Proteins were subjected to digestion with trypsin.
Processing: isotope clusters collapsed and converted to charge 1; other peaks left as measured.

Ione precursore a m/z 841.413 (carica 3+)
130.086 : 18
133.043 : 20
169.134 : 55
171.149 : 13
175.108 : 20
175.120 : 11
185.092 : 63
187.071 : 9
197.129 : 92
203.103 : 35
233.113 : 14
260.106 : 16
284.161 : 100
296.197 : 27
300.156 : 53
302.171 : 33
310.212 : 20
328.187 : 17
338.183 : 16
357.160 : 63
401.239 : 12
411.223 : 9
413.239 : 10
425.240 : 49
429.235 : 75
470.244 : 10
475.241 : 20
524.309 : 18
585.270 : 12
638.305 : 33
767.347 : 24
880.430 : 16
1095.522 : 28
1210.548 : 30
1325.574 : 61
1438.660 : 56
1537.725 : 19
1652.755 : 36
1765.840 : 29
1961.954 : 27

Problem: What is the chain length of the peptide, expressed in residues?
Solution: 21 residues long.

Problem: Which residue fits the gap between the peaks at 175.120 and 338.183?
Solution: It works out to 163.063, which fits tyrosine (Y) (residue mass 163.063).

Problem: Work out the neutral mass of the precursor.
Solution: 2521.217 Da, from (m/z − 1.00728) × 3.

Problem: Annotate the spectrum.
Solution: 175.12: y1, 338.18: y2, 475.24: y3, 638.31: y4, 767.35: y5, 880.43: y6, 1095.52: y8, 1210.55: y9, 1325.57: y10, 1438.66: y11, 1537.73: y12, 1652.76: y13, 1765.84: y14, 1961.95: y16, 203.10: b2, 302.17: b3, 401.24: b4, 185.09: b2-H2O, 284.16: b3-H2O, 175.11: a2, 169.13: int PV-CO, 197.13: int PV, 260.11: int VC[Carbamidomethyl], 310.21: int PVI, 328.19: int VID, 357.16: int VC[Carbamidomethyl]P, 425.24: int PVID, 470.24: int C[Carbamidomethyl]PVI, 524.31: int PVIDV, 133.04: immonium C(cam)

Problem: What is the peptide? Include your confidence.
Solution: TTVVC[Carbamidomethyl]PVIDVIDDNTLEYHYR (prob. 0.99)